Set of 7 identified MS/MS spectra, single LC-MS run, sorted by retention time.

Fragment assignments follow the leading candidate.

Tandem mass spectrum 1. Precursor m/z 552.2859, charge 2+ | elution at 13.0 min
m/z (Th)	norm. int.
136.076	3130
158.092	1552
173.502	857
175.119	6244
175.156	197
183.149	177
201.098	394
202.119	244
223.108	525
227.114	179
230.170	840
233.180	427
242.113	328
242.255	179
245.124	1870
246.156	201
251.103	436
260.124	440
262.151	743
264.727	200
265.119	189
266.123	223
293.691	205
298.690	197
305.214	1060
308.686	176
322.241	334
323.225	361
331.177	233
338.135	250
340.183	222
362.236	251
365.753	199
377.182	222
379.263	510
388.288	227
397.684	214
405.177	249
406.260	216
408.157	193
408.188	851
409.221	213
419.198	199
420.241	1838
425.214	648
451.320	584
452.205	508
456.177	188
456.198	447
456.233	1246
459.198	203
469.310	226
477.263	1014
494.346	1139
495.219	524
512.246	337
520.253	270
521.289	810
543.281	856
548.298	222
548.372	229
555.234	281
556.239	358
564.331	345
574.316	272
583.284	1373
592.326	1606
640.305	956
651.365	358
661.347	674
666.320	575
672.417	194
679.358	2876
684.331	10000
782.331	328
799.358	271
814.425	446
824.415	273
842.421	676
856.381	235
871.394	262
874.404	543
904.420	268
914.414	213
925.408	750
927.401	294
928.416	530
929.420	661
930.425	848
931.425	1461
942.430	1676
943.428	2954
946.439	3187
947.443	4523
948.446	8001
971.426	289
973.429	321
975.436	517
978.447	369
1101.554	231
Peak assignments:
y1 +R	175.119
y2 +S	262.151
y3 +Y	425.214
y4 +S	512.246
y5 +A	583.284
y6 +T	684.331
b1 +[+304.2071]-D	420.241
b2 +T	521.289
b3 +A	592.326
b4 +S	679.358
b5 +Y	842.421
y1-NH3	158.092
y2-NH3	245.124
y3-NH3	408.188
y4-NH3	495.219
y6-H2O	666.320
b3-H2O	574.316
b4-H2O	661.347
b5-H2O	824.415
a3	564.331
a4	651.365
a5	814.425
prec-H2O 2+	543.281
internal SY-CO	223.108
internal TAS-H2O	242.113
internal SY	251.103
internal TAS	260.124
internal SYS	338.135
immonium Y	136.076
whole tag	305.214
Sequences that fit:
#1 [+304.2071]-DTASYSR, secure
Matched intensity: 48% | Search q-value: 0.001 | Taxon: Rattus norvegicus | Residues the ladder does not order: none

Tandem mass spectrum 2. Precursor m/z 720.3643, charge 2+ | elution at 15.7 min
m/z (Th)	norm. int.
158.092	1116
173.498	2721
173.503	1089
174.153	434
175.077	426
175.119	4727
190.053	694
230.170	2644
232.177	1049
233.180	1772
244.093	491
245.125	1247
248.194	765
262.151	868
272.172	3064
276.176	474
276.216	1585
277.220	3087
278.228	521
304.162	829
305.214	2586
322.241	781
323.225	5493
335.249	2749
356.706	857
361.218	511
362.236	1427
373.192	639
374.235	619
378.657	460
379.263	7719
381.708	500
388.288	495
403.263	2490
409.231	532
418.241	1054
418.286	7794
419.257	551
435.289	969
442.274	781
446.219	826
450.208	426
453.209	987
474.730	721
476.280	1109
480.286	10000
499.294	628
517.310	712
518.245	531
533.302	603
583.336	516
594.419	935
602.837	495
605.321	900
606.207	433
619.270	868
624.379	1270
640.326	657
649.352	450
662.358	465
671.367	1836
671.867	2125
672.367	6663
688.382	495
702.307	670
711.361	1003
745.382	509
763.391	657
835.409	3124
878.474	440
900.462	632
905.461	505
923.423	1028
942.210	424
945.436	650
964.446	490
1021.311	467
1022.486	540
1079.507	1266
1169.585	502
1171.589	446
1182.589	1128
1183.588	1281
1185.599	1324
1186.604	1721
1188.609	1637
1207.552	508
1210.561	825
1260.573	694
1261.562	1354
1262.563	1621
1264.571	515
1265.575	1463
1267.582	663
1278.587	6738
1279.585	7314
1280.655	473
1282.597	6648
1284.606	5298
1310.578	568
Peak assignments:
y1 +R	175.119
y2 +S	262.151
y3 +V	361.218
y4 +G	418.241
y5 +V	517.310
y8 +GTC[+57.0215]	835.409
y9 +E	964.446
b1 +[+304.2071]-G	362.236
b2 +N	476.280
b3 +E	605.321
b5 +GT	763.391
b6 +C[+57.0215]	923.423
b7 +V	1022.486
b8 +G	1079.507
y1-NH3	158.092
y2-NH3	245.125
y5-H2O	499.294
b5-H2O	745.382
prec-H2O 2+	711.361
whole tag	305.214
Sequences that fit:
#1 [+304.2071]-GNEGTC[+57.0215]VGVSR, probable
Matched intensity: 16% | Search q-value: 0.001 | Taxon: Rattus norvegicus | Residues the ladder does not order: G4-T5

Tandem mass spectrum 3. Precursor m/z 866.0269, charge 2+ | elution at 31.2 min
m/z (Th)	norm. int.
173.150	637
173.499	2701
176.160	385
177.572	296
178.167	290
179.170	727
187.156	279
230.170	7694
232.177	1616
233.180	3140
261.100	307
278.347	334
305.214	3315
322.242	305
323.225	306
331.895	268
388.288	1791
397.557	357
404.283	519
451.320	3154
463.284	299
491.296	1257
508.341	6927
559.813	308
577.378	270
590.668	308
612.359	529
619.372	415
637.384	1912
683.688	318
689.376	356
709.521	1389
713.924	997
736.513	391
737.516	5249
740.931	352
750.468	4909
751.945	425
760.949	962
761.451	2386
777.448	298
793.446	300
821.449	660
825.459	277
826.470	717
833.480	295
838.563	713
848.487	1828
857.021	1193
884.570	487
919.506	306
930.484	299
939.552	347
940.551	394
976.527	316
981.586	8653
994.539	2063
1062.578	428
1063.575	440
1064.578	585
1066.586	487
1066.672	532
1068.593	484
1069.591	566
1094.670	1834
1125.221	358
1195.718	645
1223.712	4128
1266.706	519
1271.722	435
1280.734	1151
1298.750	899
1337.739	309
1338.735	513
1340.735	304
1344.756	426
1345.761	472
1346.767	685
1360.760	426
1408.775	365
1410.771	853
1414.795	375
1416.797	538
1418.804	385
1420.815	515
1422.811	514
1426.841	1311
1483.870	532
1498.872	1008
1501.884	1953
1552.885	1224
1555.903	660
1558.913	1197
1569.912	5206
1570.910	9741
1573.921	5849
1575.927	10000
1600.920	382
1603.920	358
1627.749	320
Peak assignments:
y1 +K[+304.2071]	451.320
y2 +G	508.341
y3 +E	637.384
y4 +L	750.468
y6 +ED	994.539
b1 +[+304.2071]-K[+304.2071]	737.516
b3 +ED	981.586
b4 +L	1094.670
b5 +E	1223.712
b5 2+	612.359
b6 +G	1280.734
y3-H2O	619.372
y6-H2O	976.527
a1	709.521
a2	838.563
a4	1066.672
a5	1195.718
prec-H2O 2+	857.021
whole tag	305.214
Sequences that fit:
#1 [+304.2071]-K[+304.2071]EDLEGK[+304.2071], probable
Matched intensity: 36% | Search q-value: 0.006 | Taxon: Rattus norvegicus | Residues the ladder does not order: E2-D3

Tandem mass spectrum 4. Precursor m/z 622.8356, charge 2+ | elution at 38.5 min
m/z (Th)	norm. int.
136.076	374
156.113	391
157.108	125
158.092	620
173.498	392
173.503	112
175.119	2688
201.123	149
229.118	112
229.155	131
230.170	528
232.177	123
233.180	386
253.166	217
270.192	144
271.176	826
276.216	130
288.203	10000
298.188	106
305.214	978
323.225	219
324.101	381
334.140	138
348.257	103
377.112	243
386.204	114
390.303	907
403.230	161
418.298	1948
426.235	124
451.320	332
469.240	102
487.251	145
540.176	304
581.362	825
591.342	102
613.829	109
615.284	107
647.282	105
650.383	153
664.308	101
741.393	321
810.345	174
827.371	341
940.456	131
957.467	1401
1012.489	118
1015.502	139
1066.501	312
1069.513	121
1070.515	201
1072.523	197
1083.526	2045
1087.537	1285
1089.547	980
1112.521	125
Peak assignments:
y1 +R	175.119
y2 +L	288.203
y3 +D	403.230
y5 +C[+57.0215]T	664.308
y6 +Y	827.371
b1 +[+304.2071]-I	418.298
b2 +Y	581.362
b3 +C[+57.0215]	741.393
b5 +TD	957.467
y1-H2O	157.108
y1-NH3	158.092
y2-H2O	270.192
y2-NH3	271.176
y3-NH3	386.204
y4-NH3	487.251
y5-NH3	647.282
y6-NH3	810.345
a1	390.303
prec-H2O 2+	613.829
internal DL-CO	201.123
internal DL	229.118
internal YC[+57.0215]	324.101
internal C[+57.0215]TD	377.112
internal YC[+57.0215]TD	540.176
immonium Y	136.076
whole tag	305.214
Sequences that fit:
#1 [+304.2071]-IYC[+57.0215]TDLR, secure
Matched intensity: 71% | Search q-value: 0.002 | Taxon: Rattus norvegicus | Residues the ladder does not order: none

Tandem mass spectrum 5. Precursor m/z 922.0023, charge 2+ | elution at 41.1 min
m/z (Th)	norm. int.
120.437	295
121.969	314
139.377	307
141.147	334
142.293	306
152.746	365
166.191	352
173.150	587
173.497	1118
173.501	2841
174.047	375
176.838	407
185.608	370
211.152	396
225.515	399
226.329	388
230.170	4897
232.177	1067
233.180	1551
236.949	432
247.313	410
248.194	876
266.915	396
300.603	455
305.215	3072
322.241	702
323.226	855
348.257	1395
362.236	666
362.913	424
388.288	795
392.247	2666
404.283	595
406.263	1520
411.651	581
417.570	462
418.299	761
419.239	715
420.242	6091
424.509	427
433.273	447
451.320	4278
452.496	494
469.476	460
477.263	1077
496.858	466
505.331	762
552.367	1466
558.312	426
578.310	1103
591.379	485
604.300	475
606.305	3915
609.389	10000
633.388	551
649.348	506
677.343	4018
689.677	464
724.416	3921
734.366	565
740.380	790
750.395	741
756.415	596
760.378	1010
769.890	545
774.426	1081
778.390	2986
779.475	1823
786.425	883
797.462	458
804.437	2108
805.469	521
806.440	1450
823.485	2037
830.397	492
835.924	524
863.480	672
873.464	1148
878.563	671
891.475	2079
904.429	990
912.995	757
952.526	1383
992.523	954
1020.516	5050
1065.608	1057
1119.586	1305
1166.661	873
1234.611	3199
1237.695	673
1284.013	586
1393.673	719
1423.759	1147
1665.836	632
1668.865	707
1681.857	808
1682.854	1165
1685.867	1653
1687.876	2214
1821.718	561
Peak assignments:
y1 +K[+304.2071]	451.320
y2 +T	552.367
y3 +G	609.389
y4 +D	724.416
y5 +V	823.485
y6 +E	952.526
y7 +L	1065.608
y8 +T	1166.661
y9 +A	1237.695
y11 +GE	1423.759
b1 +[+304.2071]-D	420.242
b2 +G	477.263
b3 +E	606.305
b4 +A	677.343
b5 +T	778.390
b6 +L	891.475
b7 +E	1020.516
b8 +V	1119.586
b9 +D	1234.611
y3-H2O	591.379
y5-H2O	805.469
b5-H2O	760.378
b6-H2O	873.464
a1	392.247
a3	578.310
a4	649.348
a5	750.395
a6	863.480
a7	992.523
prec-H2O 2+	912.995
whole tag	305.215
Sequences that fit:
#1 [+304.2071]-DGEATLEVDGTK[+304.2071], secure
Matched intensity: 56% | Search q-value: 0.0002 | Taxon: Rattus norvegicus | Residues the ladder does not order: none

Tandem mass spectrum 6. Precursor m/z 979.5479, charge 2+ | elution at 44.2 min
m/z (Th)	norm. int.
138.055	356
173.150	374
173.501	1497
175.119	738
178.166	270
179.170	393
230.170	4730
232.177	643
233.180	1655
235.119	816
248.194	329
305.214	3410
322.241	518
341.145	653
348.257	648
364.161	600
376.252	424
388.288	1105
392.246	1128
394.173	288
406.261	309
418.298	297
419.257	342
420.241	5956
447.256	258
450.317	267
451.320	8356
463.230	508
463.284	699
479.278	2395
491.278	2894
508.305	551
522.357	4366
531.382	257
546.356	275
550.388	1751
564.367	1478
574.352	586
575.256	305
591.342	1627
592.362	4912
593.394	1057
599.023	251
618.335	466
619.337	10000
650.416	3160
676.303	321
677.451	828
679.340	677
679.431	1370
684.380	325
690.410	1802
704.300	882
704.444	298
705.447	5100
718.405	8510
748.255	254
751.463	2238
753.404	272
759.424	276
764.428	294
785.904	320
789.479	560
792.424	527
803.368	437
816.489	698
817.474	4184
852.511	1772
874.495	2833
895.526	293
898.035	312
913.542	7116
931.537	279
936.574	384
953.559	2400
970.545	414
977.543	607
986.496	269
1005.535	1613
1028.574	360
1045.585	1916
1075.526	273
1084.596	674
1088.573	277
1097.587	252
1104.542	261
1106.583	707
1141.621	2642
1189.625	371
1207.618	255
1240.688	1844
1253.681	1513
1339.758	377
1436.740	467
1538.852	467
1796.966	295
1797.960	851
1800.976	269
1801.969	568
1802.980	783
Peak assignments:
y1 +K[+304.2071]	451.320
y2 +A	522.357
y3 +A	593.394
y4 +G	650.416
y5 +T	751.463
y6 +T	852.511
y7 +T	953.559
y8 +M	1084.596
y9 +G	1141.621
y10 +V	1240.688
y11 +V	1339.758
y13 +AQ	1538.852
b1 +[+304.2071]-D	420.241
b2 +A	491.278
b3 +Q	619.337
b4 +V	718.405
b5 +V	817.474
b6 +G	874.495
b7 +M	1005.535
b8 +T	1106.583
b12	1436.740
b8-H2O	1088.573
b9-H2O	1189.625
a1	392.246
a2	463.284
a3	591.342
a4	690.410
a5	789.479
a7	977.543
prec-H2O 2+	970.545
whole tag	305.214
Sequences that fit:
#1 [+304.2071]-DAQVVGMTTTGAAK[+304.2071], secure
Matched intensity: 56% | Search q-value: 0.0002 | Residues the ladder does not order: none

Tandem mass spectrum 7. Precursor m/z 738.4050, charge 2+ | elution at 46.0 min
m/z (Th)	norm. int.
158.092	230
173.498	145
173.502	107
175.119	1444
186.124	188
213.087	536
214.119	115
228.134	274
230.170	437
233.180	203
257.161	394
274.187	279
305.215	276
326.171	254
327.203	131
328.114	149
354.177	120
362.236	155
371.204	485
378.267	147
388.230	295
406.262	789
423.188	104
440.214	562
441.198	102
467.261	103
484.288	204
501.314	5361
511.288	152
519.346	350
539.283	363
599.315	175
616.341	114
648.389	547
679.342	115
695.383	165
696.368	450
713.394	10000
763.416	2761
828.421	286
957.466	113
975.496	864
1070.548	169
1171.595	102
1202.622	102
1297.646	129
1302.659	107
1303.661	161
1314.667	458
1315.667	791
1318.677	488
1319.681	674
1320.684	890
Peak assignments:
y1 +R	175.119
y2 +V	274.187
y3 +N	388.230
y4 +L	501.314
y5 +D	616.341
y6 +P	713.394
y7 +D	828.421
y8 +E	957.466
y9 +L	1070.548
b1 +[+304.2071]-T	406.262
b2 +L	519.346
b3 +E	648.389
b4 +D	763.416
b6 +PD	975.496
b8 +LN	1202.622
y1-NH3	158.092
y2-NH3	257.161
y3-NH3	371.204
y4-NH3	484.288
y5-NH3	599.315
y6-H2O	695.383
y6-NH3	696.368
a1	378.267
internal NV-CO	186.124
internal DP	213.087
internal NV	214.119
internal LN	228.134
internal PDL	326.171
internal LNV	327.203
internal DPD	328.114
internal PDLN	440.214
internal DPDL	441.198
internal PDLNV	539.283
whole tag	305.215
Sequences that fit:
#1 [+304.2071]-TLEDPDLNVR, secure
Matched intensity: 84% | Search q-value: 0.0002 | Taxon: Rattus norvegicus | Residues the ladder does not order: none

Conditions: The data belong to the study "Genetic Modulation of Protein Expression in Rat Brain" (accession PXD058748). Organism: Rattus norvegicus. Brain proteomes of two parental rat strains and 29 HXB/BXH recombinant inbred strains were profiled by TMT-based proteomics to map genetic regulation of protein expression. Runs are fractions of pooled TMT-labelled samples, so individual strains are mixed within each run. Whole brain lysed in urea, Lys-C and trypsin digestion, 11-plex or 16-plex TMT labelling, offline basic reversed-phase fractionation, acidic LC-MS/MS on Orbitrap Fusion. Recorded for this sample: material: whole brain. Protein cleavage by trypsin. Fragment spectra were generated by HCD and measured on Orbitrap Fusion.